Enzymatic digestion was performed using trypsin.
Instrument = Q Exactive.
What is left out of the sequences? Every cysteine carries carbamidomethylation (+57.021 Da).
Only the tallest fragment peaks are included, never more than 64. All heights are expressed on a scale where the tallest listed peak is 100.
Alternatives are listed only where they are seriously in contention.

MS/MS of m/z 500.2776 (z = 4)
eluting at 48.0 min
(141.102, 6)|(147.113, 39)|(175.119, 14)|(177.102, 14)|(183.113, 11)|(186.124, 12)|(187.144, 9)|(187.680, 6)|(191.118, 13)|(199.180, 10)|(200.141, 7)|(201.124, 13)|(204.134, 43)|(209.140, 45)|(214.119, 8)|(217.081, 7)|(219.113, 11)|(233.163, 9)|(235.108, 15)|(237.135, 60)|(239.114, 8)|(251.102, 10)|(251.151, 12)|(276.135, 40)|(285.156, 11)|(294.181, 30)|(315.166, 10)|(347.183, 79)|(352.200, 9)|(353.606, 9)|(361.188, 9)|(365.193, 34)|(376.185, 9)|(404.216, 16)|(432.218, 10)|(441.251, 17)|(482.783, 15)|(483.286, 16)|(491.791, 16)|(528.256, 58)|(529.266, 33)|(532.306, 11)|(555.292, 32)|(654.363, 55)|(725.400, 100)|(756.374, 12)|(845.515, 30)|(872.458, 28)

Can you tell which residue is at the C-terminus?
Residue: lysine (K).

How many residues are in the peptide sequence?
Its length is 17 residues.

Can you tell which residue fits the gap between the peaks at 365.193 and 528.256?
For a gap of 163.063, the match is tyrosine (Y), with residue mass 163.063.

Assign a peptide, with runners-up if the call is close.
HVQYLDFLHTVIKAEGK, confident

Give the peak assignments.
147.113 → y1
183.113 → int. TV-H2O
186.124 → y2-H2O
200.141 → int. KA
201.124 → int. TV
204.134 → y2
209.140 → a2
237.135 → b2
239.114 → int. HT
251.151 → int. LH
315.166 → y3-H2O
347.183 → b3-H2O
352.200 → int. LHT
365.193 → b3
376.185 → int. LDF
404.216 → y4
482.783 → y9-H2O(2+)
483.286 → y9-H2O(2+)+i
491.791 → y9(2+)
528.256 → b4
532.306 → y5
756.374 → b6
845.515 → y8
872.458 → y15-H2O(2+)

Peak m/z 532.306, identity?
m/z 532.306 is labelled y5, which refers to the last 5 residues (KAEGK), charge 1+.

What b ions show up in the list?
b2, b3, b4 and b6.